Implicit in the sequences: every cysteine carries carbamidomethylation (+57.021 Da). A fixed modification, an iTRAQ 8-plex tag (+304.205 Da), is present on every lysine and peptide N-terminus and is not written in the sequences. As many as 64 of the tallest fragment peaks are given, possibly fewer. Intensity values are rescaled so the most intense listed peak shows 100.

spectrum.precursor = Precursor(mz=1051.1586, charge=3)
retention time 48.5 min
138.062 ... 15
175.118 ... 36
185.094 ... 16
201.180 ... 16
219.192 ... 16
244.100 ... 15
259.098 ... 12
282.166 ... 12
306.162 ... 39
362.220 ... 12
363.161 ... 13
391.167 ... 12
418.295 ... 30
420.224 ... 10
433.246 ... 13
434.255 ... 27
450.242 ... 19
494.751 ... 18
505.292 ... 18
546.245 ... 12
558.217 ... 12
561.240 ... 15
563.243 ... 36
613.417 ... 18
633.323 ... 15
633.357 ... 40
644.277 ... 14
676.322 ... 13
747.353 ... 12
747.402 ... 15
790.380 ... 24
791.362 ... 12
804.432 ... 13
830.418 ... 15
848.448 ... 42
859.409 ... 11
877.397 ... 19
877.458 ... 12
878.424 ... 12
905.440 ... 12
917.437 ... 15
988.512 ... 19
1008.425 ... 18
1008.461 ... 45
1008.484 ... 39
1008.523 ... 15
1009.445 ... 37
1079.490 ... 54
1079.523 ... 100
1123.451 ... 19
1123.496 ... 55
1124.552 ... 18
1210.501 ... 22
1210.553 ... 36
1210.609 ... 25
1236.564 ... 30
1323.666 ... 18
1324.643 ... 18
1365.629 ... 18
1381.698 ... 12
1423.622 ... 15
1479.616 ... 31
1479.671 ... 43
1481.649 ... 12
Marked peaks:
| m/z | ion |
|---|---|
| 175.118 | y1 |
| 306.162 | y2 |
| 790.380 | y6 |
| 1123.496 | y9 |
| 1236.564 | y10 |
| 1365.629 | y11 |
| 1479.671 | y12 |
| 434.255 | b1 |
| 505.292 | b2 |
| 633.357 | b3 |
| 747.402 | b4 |
| 848.448 | b5 |
| 1008.461 | b6 |
| 1079.523 | b7 |
| 1210.553 | b8 |
| 1323.666 | b9 |
| 546.245 | y4-NH3 |
| 859.409 | y7-H2O |
| 830.418 | b5-H2O |
| 391.167 | internal FNE |
Best match: EAQNTCAMLTTFNEIDMSNIQEMR
Confidence: 99%
Alternative assignments: nothing close
Formula: C122[13C]7H211N36[15N]O46S4
Calculated monoisotopic mass: 3150.4397 Da
Error: +4.5 ppm
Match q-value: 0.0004
Protein match: Dihydrolipoyllysine-residue succinyltransferase component of 2-oxoglutarate dehydrogenase complex, mitochondrial (DLST, A0ABI8ACZ6)
Position in protein: 246-269
Species: Felis catus
Precursor neutral mass: 3150.454 Da
Order taken from the database: T10-F12, D16-S18, N19-E22

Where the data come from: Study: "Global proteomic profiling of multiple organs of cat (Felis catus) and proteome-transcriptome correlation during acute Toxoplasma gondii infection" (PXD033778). organism=Felis catus. Sample conditions: time: 7 days post-infection. The protease used was trypsin. Mass spectrometer used: TripleTOF 5600.